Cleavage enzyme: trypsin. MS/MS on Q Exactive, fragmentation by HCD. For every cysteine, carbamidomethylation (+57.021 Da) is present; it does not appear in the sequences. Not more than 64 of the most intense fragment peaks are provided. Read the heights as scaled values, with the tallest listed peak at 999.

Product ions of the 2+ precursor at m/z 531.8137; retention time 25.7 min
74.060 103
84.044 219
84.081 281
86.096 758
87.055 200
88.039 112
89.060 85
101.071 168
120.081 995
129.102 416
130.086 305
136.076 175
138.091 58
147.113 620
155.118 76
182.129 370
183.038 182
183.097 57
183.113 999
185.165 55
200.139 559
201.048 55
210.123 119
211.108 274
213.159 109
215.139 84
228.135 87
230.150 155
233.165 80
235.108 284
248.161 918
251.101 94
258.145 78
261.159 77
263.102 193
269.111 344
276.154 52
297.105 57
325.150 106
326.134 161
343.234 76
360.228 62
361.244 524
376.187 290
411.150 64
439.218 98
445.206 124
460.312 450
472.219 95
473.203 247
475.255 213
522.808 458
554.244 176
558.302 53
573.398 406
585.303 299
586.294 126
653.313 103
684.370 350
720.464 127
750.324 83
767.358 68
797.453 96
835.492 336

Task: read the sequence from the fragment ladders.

Precursor m/z 531.8137, charge 2+, neutral mass 1061.613 Da.

The y series goes from the C-terminus, and its starting value is water plus a proton (19.018):
y1 147.113: +128.095 = K
y2 248.161: +101.048 = T
y3 361.244: +113.083 = L/I
y4 460.312: +99.068 = V
y5 573.398: +113.086 = L/I
y6 720.464: +147.066 = F
y7 835.492: +115.028 = D
Interval from the last y ion to the full peptide (MH+): 227.13 = tentatively A + R, or L/I + N, or Q + V, order unknown

Together the steps give <227.13>DFLVLTK, with each open stretch written as its mass. Each L may be isoleucine.

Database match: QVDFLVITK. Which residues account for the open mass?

The gap of 227.13 is QV, calculated 227.127.
The whole peptide comes to 1061.612 Da, against 1061.613 measured.

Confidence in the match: 0.99
Peak annotations: immonium T = 74.060 | immonium Q-NH3 = 84.044 | immonium K-NH3 = 84.081 | immonium L/I = 86.096 | immonium D = 88.039 | a1 = 101.071 | immonium F = 120.081 | y1-H2O = 129.102 | y1-NH3 = 130.086 | y1 = 147.113 | LV-CO internal = 185.165 | a2 = 200.139 | b2-H2O = 210.123 | b2-NH3 = 211.108 | LV internal = 213.159 | IT internal = 215.139 | b2 = 228.135 | y2-H2O = 230.150 | FL-CO internal = 233.165 | DF-CO internal = 235.108 | y2 = 248.161 | FL internal = 261.159 | DF internal = 263.102 | b3-H2O = 325.150 | b3-NH3 = 326.134 | y3-H2O = 343.234 | FLV internal = 360.228 | y3 = 361.244 | DFL internal = 376.187 | y4 = 460.312 | b4-H2O = 472.219 | b4-NH3 = 473.203 | VDFL internal = 475.255 | p-H2O^2 = 522.808 | y5 = 573.398 | b5-H2O = 585.303 | b6-H2O = 684.370 | y6 = 720.464 | b7-H2O = 797.453 | y7 = 835.492